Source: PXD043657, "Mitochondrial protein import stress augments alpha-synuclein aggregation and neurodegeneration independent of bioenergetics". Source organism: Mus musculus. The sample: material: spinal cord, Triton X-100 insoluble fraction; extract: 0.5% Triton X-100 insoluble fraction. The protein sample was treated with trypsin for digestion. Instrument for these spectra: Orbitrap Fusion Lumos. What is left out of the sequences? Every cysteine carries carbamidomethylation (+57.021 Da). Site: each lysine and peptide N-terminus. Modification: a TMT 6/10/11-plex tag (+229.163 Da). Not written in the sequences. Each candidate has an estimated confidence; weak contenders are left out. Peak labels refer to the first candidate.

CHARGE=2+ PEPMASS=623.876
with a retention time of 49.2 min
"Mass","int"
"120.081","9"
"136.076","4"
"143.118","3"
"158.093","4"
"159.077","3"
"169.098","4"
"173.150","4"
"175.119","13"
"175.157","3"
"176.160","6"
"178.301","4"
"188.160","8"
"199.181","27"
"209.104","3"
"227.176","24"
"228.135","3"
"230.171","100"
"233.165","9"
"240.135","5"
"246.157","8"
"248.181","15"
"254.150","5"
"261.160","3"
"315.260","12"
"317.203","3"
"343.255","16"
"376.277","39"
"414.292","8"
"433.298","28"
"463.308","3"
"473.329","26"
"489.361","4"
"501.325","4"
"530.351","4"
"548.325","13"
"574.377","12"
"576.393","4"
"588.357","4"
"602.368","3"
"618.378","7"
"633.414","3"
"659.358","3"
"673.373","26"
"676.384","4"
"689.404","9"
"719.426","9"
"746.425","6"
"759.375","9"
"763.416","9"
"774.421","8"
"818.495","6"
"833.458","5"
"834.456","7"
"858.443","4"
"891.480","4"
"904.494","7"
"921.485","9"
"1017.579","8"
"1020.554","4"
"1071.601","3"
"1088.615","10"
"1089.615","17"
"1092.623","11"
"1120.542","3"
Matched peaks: 230.171 (whole tag) | 315.260 (a1) | 343.255 (b1) | 376.277 (y1) | 414.292 (b2) | 473.329 (y2) | 501.325 (b3) | 574.377 (y3) | 673.373 (b5) | 689.404 (y4) | 746.425 (y5) | 774.421 (b6) | 833.458 (y6) | 904.494 (y7)
First choice: LASGDTPK (near certain, 99%)
Chemical formula: C49[13C]8H97N11[15N]2O17
Theoretical neutral mass: 1245.7334 Da
Protein match: Cingulin-like protein 1 (Cgnl1, Q6AW69)
Protein's organism: Mus musculus
Precursor neutral mass: 1245.737 Da
Residues the ladder does not order: none